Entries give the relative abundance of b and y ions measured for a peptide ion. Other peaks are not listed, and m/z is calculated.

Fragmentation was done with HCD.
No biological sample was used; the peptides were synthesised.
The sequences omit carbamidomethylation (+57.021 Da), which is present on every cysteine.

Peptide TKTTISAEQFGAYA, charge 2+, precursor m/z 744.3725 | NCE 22
253.118[999] [y2];
1235.627[821] [b12];
545.329[416] [b5];
699.849[375] [b13++];
618.317[242] [b12++];
943.416[229] [y9];
1107.568[222] [b10];
960.500[191] [b9];
528.245[163] [y5];
703.398[144] [b7];
656.304[107] [y6];
832.441[103] [b8];
632.361[98] [b6];
785.346[96] [y7];
1164.589[96] [b11];
230.150[92] [b2];
381.177[72] [y4];
324.155[65] [y3];
582.798[62] [b11++];
856.384[56] [y8];
331.198[45] [b3];
1056.500[42] [y10];
1258.595[41] [y12];
432.245[40] [b4];
554.288[26] [b10++]

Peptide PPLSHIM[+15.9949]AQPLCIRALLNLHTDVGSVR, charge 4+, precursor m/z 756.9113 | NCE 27
733.384[999] [y7];
1078.098[462] [b19++];
906.483[358] [y24+++];
175.119[353] [y1];
435.725[348] [y8++];
1017.568[340] [y18++];
1021.556[281] [b18++];
517.309[275] [y5];
632.336[273] [y6];
496.255[246] [b9++];
764.754[232] [b20+++];
870.443[192] [y8];
976.528[179] [y26+++];
912.499[149] [y16++];
418.241[124] [y4];
836.779[109] [b22+++];
678.714[107] [y18+++];
877.472[102] [y23+++];
308.197[102] [b3];
645.372[97] [b6];
831.786[90] [y22+++];
395.229[82] [b4];
869.801[82] [b23+++];
991.503[73] [b9];
863.444[72] [b8];
745.079[68] [y20+++];
1088.556[66] [b10];
643.358[63] [b17+++];
432.226[61] [b8++];
907.992[61] [b16++];
532.288[60] [b5];
1190.633[58] [y21++];
195.113[54] [b2];
646.363[53] [y17+++];
681.373[48] [b18+++];
396.707[48] [b7++];
944.177[45] [y25+++]

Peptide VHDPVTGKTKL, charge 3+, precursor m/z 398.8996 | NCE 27
647.409[999] [y6];
237.135[642] [b2];
352.162[623] [b3];
546.361[535] [y5];
449.214[497] [b4];
479.782[455] [y9++];
422.269[454] [y8++];
324.208[257] [y6++];
132.102[165] [y1];
361.245[153] [y3];
843.530[126] [y8];
273.684[107] [y5++];
260.197[102] [y2];
746.477[92] [y7];
489.340[85] [y4];
532.298[83] [b10++];
325.169[50] [b6++];
373.742[34] [y7++];
225.111[28] [b4++];
245.173[24] [y4++];
958.557[20] [y9];
706.352[19] [b7];
274.645[14] [b5++]

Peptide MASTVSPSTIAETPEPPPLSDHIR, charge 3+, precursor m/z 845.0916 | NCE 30
516.285[999] [y9++];
1031.563[869] [y9];
1257.659[598] [y11];
467.759[462] [y8++];
934.510[285] [y8];
837.458[283] [y7];
425.262[205] [y3];
203.085[162] [b2];
1358.706[160] [y12];
419.233[151] [y7++];
1022.521[119] [y19++];
1558.786[107] [y14];
979.005[93] [y18++];
629.333[77] [y11++];
1160.606[70] [y10];
627.321[69] [y5];
175.119[67] [y1];
290.117[66] [b3];
490.233[37] [b5];
740.405[31] [y6];
1487.749[30] [y13];
577.265[26] [b6];
862.398[25] [b9];
391.165[24] [b4];
288.203[22] [y2];
744.378[21] [y13++]

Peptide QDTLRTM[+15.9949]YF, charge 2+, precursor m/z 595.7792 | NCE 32
166.086[999] [y1];
947.466[371] [y7];
329.150[366] [y2];
733.334[222] [y5];
1062.492[201] [y8];
862.409[185] [b7];
244.093[147] [b2];
614.326[61] [b5];
715.373[59] [b6];
345.140[52] [b3]

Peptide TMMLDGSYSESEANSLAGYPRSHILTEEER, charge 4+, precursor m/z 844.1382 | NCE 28
829.418[999] [y14++];
233.095[955] [b2];
1022.016[535] [y18++];
986.498[519] [y17++];
1130.054[497] [y20++];
793.900[484] [y13++];
929.476[396] [y16++];
364.136[373] [b3];
1238.091[361] [y22++];
885.960[339] [y15++];
683.857[293] [y11++];
1086.538[251] [y19++];
1194.575[242] [y21++];
175.119[203] [y1];
304.162[157] [y2];
776.378[136] [y6];
1319.623[134] [y23++];
765.389[111] [y12++];
663.294[83] [y5];
1449.163[68] [y26++];
1113.553[67] [y9];
649.268[58] [b6];
1363.139[55] [y24++];
477.220[49] [b4];
592.247[47] [b5];
433.204[47] [y3]

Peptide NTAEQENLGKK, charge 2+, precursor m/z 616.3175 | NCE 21
508.772[999] [y9++];
1016.537[959] [y9];
216.098[803] [b2];
945.500[710] [y8];
816.457[507] [y7];
559.296[429] [y10++];
688.399[312] [y6];
416.178[288] [b4];
147.113[230] [y1];
287.135[220] [b3];
332.229[194] [y3];
1085.522[181] [b10];
673.279[145] [b6];
900.406[137] [b8];
544.236[92] [b5];
445.313[78] [y4]

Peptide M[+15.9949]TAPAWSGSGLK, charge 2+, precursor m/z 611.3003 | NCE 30
902.473[999] [y9];
249.090[636] [b2];
973.510[203] [y10];
320.127[178] [b3];
451.740[166] [y9++];
548.304[121] [y6];
734.383[116] [y7];
805.420[88] [y8];
461.272[47] [y5];
487.259[35] [y10++];
1074.558[34] [y11];
404.250[20] [y4];
147.113[20] [y1];
317.218[10] [y3];
488.217[9] [b5]